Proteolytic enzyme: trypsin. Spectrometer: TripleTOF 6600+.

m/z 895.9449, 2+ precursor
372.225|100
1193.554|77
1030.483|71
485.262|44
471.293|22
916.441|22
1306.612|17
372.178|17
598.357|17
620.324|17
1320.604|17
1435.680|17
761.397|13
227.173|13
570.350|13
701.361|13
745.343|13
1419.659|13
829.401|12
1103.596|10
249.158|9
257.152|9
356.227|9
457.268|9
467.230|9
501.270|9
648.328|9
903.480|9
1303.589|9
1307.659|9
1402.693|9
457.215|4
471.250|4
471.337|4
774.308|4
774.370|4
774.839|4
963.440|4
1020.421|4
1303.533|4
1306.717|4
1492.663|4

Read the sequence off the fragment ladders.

Precursor at m/z 895.9449 and 2+, hence neutral mass 1789.875 Da.

The y series goes from the C-terminus, and its starting value is water plus a proton (19.018):
y? 372.225: +353.207 = a gap, left open
y? 471.293: +99.068 = V
y? 829.401: +358.108 = a gap, left open
y? 916.441: +87.040 = S
y? 1030.483: +114.042 = N
y? 1193.554: +163.071 = Y
y? 1435.680: +242.126 = possibly E + L/I, or K + N (order not shown)
MH+ minus the last y ion: 355.20 = a gap, left open

In the b series, reading runs from the N-terminus and begins at a proton (1.007):
b2 227.173: +226.166 = tentatively L/I + L/I
b4 485.262: +258.089 = tentatively E + E
b6 761.397: +276.135 = possibly L/I + Y (order not shown)
b? 1320.604: +559.207 = a gap, left open
b? 1419.659: +99.055 = V
The last b ion falls 353.21 short of MH+ minus water, which corresponds to a gap, left open

Across the two ladders, b 227.173 to the complement of y 1435.680: 129.04 = E
Across the two ladders, b 485.262 to the complement of y 1435.680: 129.05 = E
Across the two ladders, b 485.262 to the complement of y 1193.554: 113.07 = L/I

Sequence with mass gaps: <gap 226.166>EELYNS<gap 358.108>V<gap 353.207>. I and L are not distinguished.

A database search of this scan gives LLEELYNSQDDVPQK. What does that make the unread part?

- LL: calculated 226.168, observed 226.166
- QDD: calculated 358.112, observed 358.108
- PQK: calculated 353.206, observed 353.207
The whole peptide comes to 1789.873 Da, against 1789.875 measured.

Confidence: near certain
Peak labels:
227.173,b2
372.178,int. LEE
372.225,y3
457.268,a4
471.293,y4
485.262,b4
761.397,b6
829.401,y7
916.441,y8
1030.483,y9
1193.554,y10
1303.589,b11-NH3
1306.612,y11
1320.604,b11
1419.659,b12
1435.680,y12